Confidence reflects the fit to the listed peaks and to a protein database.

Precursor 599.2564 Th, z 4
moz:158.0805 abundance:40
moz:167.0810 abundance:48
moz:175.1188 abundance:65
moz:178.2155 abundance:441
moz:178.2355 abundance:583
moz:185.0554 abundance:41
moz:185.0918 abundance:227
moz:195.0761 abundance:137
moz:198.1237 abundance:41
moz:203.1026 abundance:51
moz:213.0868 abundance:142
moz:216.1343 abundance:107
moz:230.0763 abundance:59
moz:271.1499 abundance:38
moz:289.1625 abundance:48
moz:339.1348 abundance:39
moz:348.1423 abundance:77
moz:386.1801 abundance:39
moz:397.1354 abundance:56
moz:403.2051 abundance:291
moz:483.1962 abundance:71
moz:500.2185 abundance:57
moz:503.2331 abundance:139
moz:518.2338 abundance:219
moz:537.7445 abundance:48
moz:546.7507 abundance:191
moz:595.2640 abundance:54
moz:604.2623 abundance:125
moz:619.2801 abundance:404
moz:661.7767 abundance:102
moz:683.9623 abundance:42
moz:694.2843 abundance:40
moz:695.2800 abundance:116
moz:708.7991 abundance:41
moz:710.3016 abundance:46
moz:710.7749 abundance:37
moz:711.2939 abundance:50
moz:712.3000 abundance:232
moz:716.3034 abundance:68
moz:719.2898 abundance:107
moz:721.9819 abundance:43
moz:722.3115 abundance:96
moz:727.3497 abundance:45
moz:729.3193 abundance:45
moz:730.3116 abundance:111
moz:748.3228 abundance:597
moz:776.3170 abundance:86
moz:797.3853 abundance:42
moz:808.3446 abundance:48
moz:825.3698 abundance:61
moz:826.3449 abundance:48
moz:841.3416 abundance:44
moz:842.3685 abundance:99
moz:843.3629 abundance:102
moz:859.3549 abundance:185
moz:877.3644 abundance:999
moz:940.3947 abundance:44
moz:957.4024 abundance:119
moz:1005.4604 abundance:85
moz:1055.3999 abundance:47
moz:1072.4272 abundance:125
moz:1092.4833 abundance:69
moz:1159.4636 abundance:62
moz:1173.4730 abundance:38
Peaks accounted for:
175.1188  y1
289.1625  y2
403.2051  y3
518.2338  y4
619.2801  y5
748.3228  y6
877.3644  y7
1005.4604  y8
503.2331  y8^2
1092.4833  y9
546.7507  y9^2
604.2623  y10^2
661.7767  y11^2
719.2898  y12^2
776.3170  y13^2
721.9819  y18^3
730.3116  b6
695.2800  b12^2
271.1499  y2-18
386.1801  y3-17
500.2185  y4-18
859.3549  y7-18
537.7445  y9-18^2
595.2640  y10-18^2
710.7749  y12-17^2
213.0868  b2-18
712.3000  b6-18
203.1026  a2
198.1237  internal SK-18
216.1343  internal SK
230.0763  internal DN
722.3115  y18^3 13C
Hits:
1. ETDNNRLNDDDSKEETDNNR, 0.99
Mods: none | Chemical formula: C90H144N32O45 | Precursor mass error: +0.1 ppm | Share of listed intensity explained: 62% | Bonds covered: 15 of 19 | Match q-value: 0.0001 | Precursor neutral mass: 2392.996 Da | Order not fixed by the main ion series: E1-T2, D3-R6

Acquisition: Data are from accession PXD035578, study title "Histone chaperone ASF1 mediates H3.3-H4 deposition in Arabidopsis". Material from Arabidopsis thaliana was analysed. Experimental condition: strain: Col-0; method: IP-MS, 140 min gradient, Orbitrap. The proteins had been digested by trypsin. The spectra were recorded with HCD fragmentation.